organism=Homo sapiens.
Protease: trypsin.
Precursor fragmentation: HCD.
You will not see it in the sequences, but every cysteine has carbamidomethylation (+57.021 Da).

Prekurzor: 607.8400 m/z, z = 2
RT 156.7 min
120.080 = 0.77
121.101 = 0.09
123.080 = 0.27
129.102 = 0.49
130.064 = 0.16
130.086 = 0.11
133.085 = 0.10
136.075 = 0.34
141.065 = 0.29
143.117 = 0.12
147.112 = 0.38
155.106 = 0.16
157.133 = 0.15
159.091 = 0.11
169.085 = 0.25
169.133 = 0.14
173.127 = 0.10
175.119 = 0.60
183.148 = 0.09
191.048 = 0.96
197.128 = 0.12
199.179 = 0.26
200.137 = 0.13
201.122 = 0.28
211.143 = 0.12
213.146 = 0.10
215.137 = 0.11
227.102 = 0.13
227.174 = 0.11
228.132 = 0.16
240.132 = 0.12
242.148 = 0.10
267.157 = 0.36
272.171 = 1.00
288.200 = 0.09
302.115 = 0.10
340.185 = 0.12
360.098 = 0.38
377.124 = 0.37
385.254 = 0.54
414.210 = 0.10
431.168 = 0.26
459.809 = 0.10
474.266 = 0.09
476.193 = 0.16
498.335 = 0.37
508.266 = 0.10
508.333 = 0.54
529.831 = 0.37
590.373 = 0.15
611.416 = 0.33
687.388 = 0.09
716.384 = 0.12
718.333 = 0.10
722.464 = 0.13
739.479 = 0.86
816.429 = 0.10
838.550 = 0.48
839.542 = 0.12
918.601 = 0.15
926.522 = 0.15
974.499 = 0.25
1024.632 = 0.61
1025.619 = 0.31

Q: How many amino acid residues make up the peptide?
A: It has 9 residues.

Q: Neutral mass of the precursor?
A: By the relation M = (m/z − 1.00728) × 2, M is 1213.665 Da.

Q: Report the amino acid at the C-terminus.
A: Arginine, symbol R.

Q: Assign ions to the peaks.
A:
- y1+ +R, 175.119
- y2+ +P, 272.171
- y3+ +I, 385.254
- y4+ +L, 498.335
- y5+ +L, 611.416
- y6+ +Q, 739.479
- y7+ +V, 838.550
- y8+ +W, 1024.632
- b1+ +(carb)-M(ox), 191.048
- b2+ +W, 377.124
- b3+ +V, 476.193
- y6-NH3+, 722.464
- int. WVQ, 414.210
- W immonium, 159.091

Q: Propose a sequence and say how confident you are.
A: (carb)-M(ox)WVQLLIPR (confidence 99%)

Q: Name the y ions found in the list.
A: y1, y2, y3, y4, y5, y6, y7 and y8.

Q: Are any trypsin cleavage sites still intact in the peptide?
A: None present.

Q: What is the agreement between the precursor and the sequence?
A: Compared with the calculated m/z (607.8394), the error amounts to +1.1 ppm.